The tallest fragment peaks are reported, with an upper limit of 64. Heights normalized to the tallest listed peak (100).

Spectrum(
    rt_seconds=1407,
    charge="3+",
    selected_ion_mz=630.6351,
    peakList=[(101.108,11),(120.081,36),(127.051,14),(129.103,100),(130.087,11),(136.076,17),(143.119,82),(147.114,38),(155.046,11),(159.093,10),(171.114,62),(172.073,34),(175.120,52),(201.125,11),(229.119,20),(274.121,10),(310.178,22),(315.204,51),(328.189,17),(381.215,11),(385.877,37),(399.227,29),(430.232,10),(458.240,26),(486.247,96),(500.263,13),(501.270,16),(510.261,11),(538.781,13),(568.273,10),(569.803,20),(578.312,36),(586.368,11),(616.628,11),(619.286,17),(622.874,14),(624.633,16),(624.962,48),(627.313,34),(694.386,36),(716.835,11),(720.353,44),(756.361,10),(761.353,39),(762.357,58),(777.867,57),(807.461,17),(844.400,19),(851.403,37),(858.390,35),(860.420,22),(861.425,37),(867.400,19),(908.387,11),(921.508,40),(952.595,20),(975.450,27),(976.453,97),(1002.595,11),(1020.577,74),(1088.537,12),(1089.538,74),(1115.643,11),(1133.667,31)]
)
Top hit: GNFDWDRWQARPGER, 0.90
Mods: none
Precursor mass error: +6.2 ppm
Share of listed intensity explained: 27%
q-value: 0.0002
Protein: Curved DNA-binding protein (DEACI_2490, A0A8S0WZ70)
Protein positions: 83-97
Observed mass: 1888.883 Da
Order not shown by the fragments: G1-N2, F3-D6, W8-R11, P12-E14
Ion assignments: [(777.87, "y12-NH3^2"), (175.12, "y1"), (624.96, "p-NH3^3"), (720.35, "y11-NH3^2"), (851.40, "y13-NH3^2"), (578.31, "y9^2"), (120.08, "imm(F)"), (858.39, "b14^2"), (627.31, "y10-NH3^2"), (172.07, "b2"), (458.24, "y4"), (569.80, "y9-NH3^2"), (624.63, "p-H2O^3"), (500.26, "y8^2"), (716.84, "b11^2"), (155.05, "b2-NH3"), (159.09, "imm(W)"), (756.36, "b12-H2O^2")]
Likely interfering peptide: AVIDVMEADPAK (2+, m/z 629.83): y1 147.11, b2 171.11, y3 315.20, b4 399.23, y4 430.23, y5 501.27, y7 761.35, y8 860.42, y9 975.45, y10 1088.54

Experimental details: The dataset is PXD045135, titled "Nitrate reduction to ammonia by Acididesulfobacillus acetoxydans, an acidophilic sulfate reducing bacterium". In terms of species, the sample is from Acididesulfobacillus acetoxydans. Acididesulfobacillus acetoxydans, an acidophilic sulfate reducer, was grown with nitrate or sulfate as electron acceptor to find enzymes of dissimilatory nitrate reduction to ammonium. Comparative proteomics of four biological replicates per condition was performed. Experimental condition: strain: DSM 29876; material: cells; medium: anoxic basal medium with glycerol and yeast extract; time: mid-exponential phase; treatment: nitrate as electron acceptor (20 mM nitrate). Digest: trypsin. Fragmentation: HCD; instrument: Orbitrap Exploris 480.